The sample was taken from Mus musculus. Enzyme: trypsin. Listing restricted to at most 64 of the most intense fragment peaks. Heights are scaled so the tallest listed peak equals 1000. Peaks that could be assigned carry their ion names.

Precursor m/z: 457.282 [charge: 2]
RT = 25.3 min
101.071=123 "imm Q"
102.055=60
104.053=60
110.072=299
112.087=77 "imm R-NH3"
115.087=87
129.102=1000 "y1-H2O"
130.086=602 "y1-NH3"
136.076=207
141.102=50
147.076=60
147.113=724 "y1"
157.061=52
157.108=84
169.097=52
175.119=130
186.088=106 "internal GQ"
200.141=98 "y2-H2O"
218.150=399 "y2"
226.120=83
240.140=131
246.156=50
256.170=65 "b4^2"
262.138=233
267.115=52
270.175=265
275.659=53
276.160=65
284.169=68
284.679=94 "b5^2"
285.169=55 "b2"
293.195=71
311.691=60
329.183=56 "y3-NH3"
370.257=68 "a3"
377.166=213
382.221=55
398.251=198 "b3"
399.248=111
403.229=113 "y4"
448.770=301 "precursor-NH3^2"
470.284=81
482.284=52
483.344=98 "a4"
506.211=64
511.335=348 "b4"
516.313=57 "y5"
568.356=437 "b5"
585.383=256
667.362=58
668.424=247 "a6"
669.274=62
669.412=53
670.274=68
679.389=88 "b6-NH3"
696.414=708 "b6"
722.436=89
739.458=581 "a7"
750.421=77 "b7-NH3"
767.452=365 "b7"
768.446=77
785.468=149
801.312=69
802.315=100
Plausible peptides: {"RQILGQAK": 0.99}
Modifications: none | Molecular formula: C39H72N14O11 | Monoisotopic mass: 912.5505 Da | Explained intensity: 65% | Cleavages seen: 6 of 7 | From protein: Cytochrome c oxidase subunit NDUFA4 (Ndufa4, Q62425) | Location: 3-10 | Protein's organism: Mus musculus | Measured neutral mass: 912.549 Da | Order not fixed by the main ion series: R1-Q2